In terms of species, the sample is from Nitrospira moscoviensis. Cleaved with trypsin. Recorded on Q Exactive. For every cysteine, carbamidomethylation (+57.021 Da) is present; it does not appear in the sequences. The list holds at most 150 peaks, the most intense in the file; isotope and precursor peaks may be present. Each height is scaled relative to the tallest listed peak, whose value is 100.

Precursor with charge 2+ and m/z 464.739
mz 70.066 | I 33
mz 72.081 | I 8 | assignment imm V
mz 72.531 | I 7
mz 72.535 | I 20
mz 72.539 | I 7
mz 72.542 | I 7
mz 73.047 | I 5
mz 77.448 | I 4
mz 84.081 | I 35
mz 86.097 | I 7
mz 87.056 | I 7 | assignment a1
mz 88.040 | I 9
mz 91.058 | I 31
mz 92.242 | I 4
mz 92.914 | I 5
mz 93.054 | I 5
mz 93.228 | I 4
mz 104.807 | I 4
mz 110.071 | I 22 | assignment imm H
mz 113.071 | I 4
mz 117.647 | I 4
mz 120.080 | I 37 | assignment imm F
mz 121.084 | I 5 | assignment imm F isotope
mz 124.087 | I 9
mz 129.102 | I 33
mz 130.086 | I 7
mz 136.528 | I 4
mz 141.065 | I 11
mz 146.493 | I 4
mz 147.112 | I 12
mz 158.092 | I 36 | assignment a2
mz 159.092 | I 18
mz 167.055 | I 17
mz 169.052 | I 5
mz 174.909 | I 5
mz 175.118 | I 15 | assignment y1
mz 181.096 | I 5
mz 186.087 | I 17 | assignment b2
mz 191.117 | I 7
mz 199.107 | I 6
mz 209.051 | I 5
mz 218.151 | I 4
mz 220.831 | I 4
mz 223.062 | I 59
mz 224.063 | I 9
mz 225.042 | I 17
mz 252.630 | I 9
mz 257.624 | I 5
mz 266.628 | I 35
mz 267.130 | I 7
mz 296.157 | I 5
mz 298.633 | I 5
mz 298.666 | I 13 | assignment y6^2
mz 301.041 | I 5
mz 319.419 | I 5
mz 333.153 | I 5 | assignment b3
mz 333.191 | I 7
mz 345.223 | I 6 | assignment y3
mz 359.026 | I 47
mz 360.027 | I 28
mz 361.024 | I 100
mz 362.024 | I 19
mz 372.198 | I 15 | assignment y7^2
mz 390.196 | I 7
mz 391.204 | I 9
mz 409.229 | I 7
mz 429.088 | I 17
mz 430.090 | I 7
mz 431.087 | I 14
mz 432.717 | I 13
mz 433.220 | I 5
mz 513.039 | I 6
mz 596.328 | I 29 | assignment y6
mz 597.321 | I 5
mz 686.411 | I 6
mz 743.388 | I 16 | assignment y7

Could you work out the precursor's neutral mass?
That works out to 927.463 Da: (m/z − 1.00728) × 2.

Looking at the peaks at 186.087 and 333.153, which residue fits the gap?
The separation is 147.066, consistent with phenylalanine (F) at residue mass 147.068.

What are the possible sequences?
{"NAFGGHAVR": "98%"}